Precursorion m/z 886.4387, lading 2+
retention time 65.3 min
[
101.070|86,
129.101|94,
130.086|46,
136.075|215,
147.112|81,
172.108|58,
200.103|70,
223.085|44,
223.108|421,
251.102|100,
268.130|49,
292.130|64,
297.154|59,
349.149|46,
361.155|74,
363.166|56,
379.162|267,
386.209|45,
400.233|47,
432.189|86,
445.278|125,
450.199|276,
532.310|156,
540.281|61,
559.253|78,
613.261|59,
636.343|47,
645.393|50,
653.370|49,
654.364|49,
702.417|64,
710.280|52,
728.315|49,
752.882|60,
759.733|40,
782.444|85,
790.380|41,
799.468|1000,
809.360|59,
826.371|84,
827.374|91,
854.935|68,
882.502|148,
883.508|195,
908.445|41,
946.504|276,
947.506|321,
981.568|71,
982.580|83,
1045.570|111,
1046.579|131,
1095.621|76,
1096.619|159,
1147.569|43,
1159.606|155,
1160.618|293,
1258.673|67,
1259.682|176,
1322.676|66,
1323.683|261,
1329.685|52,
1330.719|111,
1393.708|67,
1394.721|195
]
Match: SYQAYNVM(+15.99)PGLSNALK - 0.99
Modifications: oxidation on M8
Chemical formula: C78H122N20O25S
Theoretical neutral mass: 1770.8611 Da
Protein match: Preprotein translocase subunit scy2 (KIW84_032227, A0A9D5AWC1)
Taxon: Pisum sativum
Measured neutral mass: 1770.863 Da
Stretches of unproven order: S1-Y2, N13-L15
Matched peaks: y1 147.112, y4 445.278, y5 532.310, y6 645.393, y7 702.417, y8 799.468, y8++ 400.233, y9 946.504, y10 1045.570, y11 1159.606, y12 1322.676, y13 1393.708, b2 251.102, b3 379.162, b4 450.199, b5 613.261, b7 826.371, y1-H2O 129.101, y1-NH3 130.086, y8-NH3 782.444, y9-CH4SO 882.502, y10-CH4SO 981.568, y11-CH4SO 1095.621, y12-CH4SO 1258.673, y14-NH3++ 752.882, b3-H2O 361.155, b4-H2O 432.189, b6-NH3 710.280, a2 223.108, internal QA-CO 172.108, internal QA 200.103, internal YQ 292.130, internal AYN 349.149, internal YQA 363.166, imm. Q 101.070, imm. Y 136.075, y9 M+1 947.506, y10-CH4SO M+1 982.580, y10 M+1 1046.579

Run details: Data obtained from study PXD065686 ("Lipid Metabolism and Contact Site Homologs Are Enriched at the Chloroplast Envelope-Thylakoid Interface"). The sample under study is from Lathyrus oleraceus. Sample conditions: material: chloroplast membrane fraction; extract: sucrose gradient membrane fraction, in-gel tryptic digest. Cleaved with trypsin. Measured on Orbitrap Eclipse.